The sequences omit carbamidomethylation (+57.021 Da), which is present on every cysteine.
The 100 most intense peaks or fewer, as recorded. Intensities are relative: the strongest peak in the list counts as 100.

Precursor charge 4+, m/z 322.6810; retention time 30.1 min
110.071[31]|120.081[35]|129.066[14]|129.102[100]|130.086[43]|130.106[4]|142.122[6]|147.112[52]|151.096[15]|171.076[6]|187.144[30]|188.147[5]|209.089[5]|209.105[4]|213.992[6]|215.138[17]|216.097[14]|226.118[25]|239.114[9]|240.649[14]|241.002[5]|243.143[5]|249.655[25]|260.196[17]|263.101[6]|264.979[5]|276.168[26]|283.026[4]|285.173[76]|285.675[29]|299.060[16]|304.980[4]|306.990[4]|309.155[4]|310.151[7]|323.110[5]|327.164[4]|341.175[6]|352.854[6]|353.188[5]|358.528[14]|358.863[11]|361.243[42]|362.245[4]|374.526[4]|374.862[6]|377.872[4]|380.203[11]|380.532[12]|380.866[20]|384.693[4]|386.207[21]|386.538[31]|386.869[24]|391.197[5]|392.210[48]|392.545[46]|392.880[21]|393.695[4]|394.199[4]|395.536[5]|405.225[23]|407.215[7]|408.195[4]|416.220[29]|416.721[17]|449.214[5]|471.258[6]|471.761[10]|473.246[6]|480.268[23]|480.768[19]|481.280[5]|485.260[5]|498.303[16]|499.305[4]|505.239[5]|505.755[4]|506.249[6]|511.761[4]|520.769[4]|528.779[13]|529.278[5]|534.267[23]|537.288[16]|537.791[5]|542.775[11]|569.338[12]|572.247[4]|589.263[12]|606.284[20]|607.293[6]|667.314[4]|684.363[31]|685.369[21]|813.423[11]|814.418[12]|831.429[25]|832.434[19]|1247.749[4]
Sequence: LTNKFDAHTIK, 0.99
Mods: none; Elemental formula: C58H94N16O17; Mass error: -2.6 ppm; Intensity explained: 69%; Bonds covered: 10 of 10; Taxon: Homo sapiens; Precursor neutral mass: 1286.695 Da; Residues the ladder does not order: none
Marked peaks:
110.071 Imm-H
120.081 Imm-F
129.102 y1-H2O
130.086 y1-NH3
130.106 y1-H2O isotope
147.112 y1
187.144 a2
188.147 a2 isotope
215.138 b2
216.097 int. TN
239.114 int. HT
240.649 y4-H2O++
243.143 int. NK
249.655 y4++
260.196 y2
263.101 int. FD
276.168 y5-H2O++
285.173 y5++
285.675 y5++ isotope
310.151 int. AHT
358.528 y9+++
358.863 y9+++ isotope
361.243 y3
362.245 y3 isotope
391.197 int. KFD
392.210 y10+++
392.545 y10+++ isotope
392.880 y10+++ 2nd isotope
407.215 y7-H2O++
416.220 y7++
416.721 y7++ isotope
471.258 y8-H2O++
480.268 y8++
480.768 y8++ isotope
481.280 y4-NH3
498.303 y4
499.305 y4 isotope
505.239 int. NKFD
505.755 b9-H2O++
506.249 b9-NH3++
528.779 y9-NH3++
529.278 y9-NH3++ isotope
537.288 y9++
537.791 y9++ isotope
569.338 y5
684.363 y6
685.369 y6 isotope
813.423 y7-H2O
831.429 y7
832.434 y7 isotope

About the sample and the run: The material is from Homo sapiens. Digestion of the proteins employed trypsin. Fragmentation type: HCD.